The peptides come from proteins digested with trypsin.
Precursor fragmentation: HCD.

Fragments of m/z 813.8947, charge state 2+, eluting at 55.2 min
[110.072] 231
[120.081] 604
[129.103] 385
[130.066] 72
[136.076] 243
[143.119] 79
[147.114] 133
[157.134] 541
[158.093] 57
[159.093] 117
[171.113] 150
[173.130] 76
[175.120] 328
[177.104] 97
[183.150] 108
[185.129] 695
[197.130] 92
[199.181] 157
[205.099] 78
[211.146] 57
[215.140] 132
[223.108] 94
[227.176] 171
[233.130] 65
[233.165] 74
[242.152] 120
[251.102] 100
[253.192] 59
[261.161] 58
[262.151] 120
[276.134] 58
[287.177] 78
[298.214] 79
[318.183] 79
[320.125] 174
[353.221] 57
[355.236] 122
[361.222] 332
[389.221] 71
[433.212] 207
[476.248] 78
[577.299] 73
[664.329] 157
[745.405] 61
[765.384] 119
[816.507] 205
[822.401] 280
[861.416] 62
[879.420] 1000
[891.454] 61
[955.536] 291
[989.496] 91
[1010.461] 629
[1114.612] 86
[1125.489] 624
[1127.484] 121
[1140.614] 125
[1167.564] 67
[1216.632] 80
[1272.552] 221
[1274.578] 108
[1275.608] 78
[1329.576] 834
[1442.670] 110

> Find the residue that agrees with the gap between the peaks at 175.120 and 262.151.
Observed 87.031, residue mass 87.032, matched to serine (S).

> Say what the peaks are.
- 175.12: y1 +R
- 262.15: y2 +S
- 361.22: y3 +V
- 476.25: y4 +D
- 577.30: y5 +T
- 664.33: y6 +S
- 765.38: y7 +T
- 822.40: y8 +G
- 879.42: y9 +G
- 1010.46: y10 +M
- 1125.49: y11 +D
- 1272.55: y12 +F
- 1329.58: y13 +G
- 1442.67: y14 +I
- 185.13: b2 +AL
- 298.21: b3 +I
- 355.24: b4 +G
- 158.09: y1-NH3
- 861.42: y9-H2O
- 157.13: a2
- 143.12: internal IG-CO
- 171.11: internal IG
- 177.10: internal GF-CO
- 199.18: internal LI-CO
- 205.10: internal GF
- 227.18: internal LI
- 318.18: internal IGF
- 320.13: internal GFD
- 433.21: internal IGFD
- 120.08: imm F

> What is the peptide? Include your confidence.
#1 ALIGFDMGGTSTDVSR - confident